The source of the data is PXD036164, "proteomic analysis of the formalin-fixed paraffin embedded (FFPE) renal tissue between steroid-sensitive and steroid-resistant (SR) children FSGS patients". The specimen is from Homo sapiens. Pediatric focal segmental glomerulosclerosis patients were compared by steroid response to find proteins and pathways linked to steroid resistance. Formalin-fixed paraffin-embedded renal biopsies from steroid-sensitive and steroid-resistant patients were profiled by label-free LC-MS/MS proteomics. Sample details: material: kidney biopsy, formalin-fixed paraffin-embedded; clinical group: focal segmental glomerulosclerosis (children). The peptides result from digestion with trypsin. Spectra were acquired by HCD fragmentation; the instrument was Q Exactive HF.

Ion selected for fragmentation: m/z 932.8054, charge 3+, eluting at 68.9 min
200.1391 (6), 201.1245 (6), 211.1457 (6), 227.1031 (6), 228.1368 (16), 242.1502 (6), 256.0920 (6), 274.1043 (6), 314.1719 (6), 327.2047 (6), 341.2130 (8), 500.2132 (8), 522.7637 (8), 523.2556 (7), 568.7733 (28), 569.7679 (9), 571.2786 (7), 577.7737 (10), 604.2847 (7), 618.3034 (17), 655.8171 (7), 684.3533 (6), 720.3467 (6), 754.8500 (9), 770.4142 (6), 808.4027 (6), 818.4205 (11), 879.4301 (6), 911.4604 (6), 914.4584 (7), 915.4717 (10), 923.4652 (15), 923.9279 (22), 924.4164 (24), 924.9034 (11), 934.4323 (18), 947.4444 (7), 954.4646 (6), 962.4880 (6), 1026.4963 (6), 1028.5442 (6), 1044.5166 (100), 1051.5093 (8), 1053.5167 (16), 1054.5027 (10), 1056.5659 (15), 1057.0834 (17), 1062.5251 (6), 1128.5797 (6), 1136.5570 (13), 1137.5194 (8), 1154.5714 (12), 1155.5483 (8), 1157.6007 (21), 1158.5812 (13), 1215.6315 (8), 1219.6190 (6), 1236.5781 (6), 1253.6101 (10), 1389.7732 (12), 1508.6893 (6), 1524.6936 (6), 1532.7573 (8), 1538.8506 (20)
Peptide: FPH[+57.0215]LQNC[+57.0215]VTVGESLLPETLENWR
Confidence in the match: less likely
Other contenders: [+57.0215]-FPHLQNC[+57.0215]VTVGESLLPETLENWR [less likely]
Neutral mass: 2795.394 Da
Peak identities for the first candidate: 604.2847 = y4, 818.4205 = y6, 947.4444 = y7, 1044.5166 = y8, 522.7637 = y8²⁺, 1157.6007 = y9, 577.7737 = b9²⁺, 1253.6101 = b10, 655.8171 = b11²⁺, 720.3467 = b12²⁺, 1026.4963 = y8-H2O, 1137.5194 = b9-NH3, 568.7733 = b9-H2O²⁺, 1236.5781 = b10-NH3, 618.3034 = b10-H2O²⁺, 1508.6893 = b13-H2O, 754.8500 = b13-H2O²⁺, 256.0920 = GES-H2O internal, 274.1043 = GES internal